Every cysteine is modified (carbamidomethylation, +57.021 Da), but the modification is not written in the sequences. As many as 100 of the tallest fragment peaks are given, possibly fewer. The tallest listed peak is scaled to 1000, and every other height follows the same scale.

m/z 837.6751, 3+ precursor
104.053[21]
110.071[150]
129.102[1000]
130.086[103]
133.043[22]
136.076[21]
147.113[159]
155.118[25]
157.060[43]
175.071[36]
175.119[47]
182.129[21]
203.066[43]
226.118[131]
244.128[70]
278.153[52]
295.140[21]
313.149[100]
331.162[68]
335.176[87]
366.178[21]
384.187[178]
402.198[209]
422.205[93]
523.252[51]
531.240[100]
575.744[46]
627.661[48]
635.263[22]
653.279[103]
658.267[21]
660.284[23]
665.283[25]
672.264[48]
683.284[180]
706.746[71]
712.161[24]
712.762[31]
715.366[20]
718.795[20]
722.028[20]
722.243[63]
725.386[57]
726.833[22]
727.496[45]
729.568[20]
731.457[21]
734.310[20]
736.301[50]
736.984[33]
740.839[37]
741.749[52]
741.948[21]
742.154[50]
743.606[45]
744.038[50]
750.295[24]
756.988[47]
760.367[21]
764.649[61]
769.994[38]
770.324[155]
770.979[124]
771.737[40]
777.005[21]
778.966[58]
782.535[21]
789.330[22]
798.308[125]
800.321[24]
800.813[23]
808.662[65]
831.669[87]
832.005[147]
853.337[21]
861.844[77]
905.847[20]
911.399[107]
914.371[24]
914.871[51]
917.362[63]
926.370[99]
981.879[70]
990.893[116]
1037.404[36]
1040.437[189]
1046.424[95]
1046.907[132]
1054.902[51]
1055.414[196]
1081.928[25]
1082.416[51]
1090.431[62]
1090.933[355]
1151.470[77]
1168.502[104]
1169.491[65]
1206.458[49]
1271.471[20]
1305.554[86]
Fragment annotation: y1 (147.113); y2 (278.153); y3 (335.176); y4 (422.205); y5 (523.252); y6 (683.284); y7 (798.308); y8 (911.399); y9 (1040.437); y10 (1168.502); y11 (1305.554); y11++ (653.279); y14++ (861.844); y15++ (926.370); y16++ (990.893); y17++ (1055.414); y18++ (1090.933); y19+++ (770.324); y20+++ (808.662); b2 (203.066); b3 (331.162); b4 (402.198); b5 (531.240); b6 (660.284); b7 (789.330); b10 (1206.458); b11++ (672.264); b12++ (736.301); b13++ (800.813); b15++ (914.871); y1-H2O (129.102); y1-NH3 (130.086); y6-H2O (665.283); y10-NH3 (1151.470); y10-H2O++ (575.744); y14-NH3++ (853.337); y15-H2O++ (917.362); y16-H2O++ (981.879); y17-NH3++ (1046.907); y18-H2O++ (1081.928); y18-NH3++ (1082.416); b3-H2O (313.149); b4-H2O (384.187); a2 (175.071); precursor-H2O+++ (831.669); precursor-NH3+++ (832.005); int(DK) (244.128); M immonium (104.053); H immonium (110.071); C(cam) immonium (133.043)
Call: SDKAEEQ(deam)CQEHQELDCTSGMK (confident)
Modifications: deamidation on Q7; Explained intensity: 73%; Bonds covered: 18 of 20; From protein: A-kinase anchor protein 4 (AKAP4, Q5JQC9)

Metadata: Sample species: Homo sapiens. Sample conditions: material: ejaculated spermatozoa. Proteins were cut into peptides with trypsin. The peptide ions were fragmented by HCD.